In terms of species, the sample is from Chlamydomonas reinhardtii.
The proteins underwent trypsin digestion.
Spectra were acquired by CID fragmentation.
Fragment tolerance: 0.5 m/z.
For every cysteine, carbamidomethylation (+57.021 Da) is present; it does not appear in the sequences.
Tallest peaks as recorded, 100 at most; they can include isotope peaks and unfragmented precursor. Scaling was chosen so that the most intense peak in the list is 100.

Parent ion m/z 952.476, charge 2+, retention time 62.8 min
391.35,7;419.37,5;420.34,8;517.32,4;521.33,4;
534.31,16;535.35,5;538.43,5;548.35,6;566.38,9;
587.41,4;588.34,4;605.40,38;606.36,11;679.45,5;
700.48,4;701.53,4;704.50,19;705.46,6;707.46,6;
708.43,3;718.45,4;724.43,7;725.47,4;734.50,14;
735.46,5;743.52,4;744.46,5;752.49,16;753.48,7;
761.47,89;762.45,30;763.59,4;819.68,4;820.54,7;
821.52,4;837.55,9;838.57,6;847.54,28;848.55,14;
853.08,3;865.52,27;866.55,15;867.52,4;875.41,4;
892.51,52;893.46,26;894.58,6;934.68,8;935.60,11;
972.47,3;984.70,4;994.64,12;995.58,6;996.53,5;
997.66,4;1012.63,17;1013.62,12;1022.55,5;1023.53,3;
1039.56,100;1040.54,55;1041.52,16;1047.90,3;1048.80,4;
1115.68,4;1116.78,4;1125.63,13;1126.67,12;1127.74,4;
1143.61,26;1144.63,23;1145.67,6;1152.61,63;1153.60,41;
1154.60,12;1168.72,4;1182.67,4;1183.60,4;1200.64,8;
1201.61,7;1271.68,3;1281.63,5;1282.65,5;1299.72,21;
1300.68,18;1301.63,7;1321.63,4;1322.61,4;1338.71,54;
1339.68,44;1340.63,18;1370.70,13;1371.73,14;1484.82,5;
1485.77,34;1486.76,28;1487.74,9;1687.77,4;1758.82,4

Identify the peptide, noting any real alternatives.
FTGLFWLFMGVANSDAK - confident

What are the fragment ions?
[(420.34, "y4"), (534.31, "y5"), (605.40, "y6"), (704.50, "y7"), (761.47, "y8"), (892.51, "y9"), (1039.56, "y10"), (1152.61, "y11"), (1338.71, "y12"), (1485.77, "y13"), (419.37, "b4"), (566.38, "b5"), (752.49, "b6"), (865.52, "b7"), (1012.63, "b8"), (1143.61, "b9"), (1200.64, "b10"), (1299.72, "b11"), (1370.70, "b12"), (1484.82, "b13"), (517.32, "y5-NH3"), (587.41, "y6-H2O"), (744.46, "y8-NH3"), (875.41, "y9-NH3"), (1022.55, "y10-NH3"), (1321.63, "y12-NH3"), (548.35, "b5-H2O"), (847.54, "b7-H2O"), (994.64, "b8-H2O"), (1125.63, "b9-H2O"), (1182.67, "b10-H2O"), (1281.63, "b11-H2O"), (391.35, "a4"), (538.43, "a5"), (724.43, "a6"), (837.55, "a7"), (1115.68, "a9"), (734.50, "b6-H2O or y13-H2O++"), (535.35, "y5 iso1"), (606.36, "y6 iso1"), (705.46, "y7 iso1"), (753.48, "b6 iso1"), (762.45, "y8 iso1"), (848.55, "b7-H2O iso1"), (866.55, "b7 iso1"), (893.46, "y9 iso1"), (995.58, "b8-H2O iso1"), (1013.62, "b8 iso1"), (1023.53, "y10-NH3 iso1"), (1040.54, "y10 iso1"), (1126.67, "b9-H2O iso1"), (1144.63, "b9 iso1"), (1153.60, "y11 iso1"), (1201.61, "b10 iso1"), (1300.68, "b11 iso1"), (1322.61, "y12-NH3 iso1"), (1339.68, "y12 iso1"), (1371.73, "b12 iso1"), (1486.76, "y13 iso1")]

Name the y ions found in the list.
y4, y5, y6, y7, y8, y9, y10, y11, y12 and y13.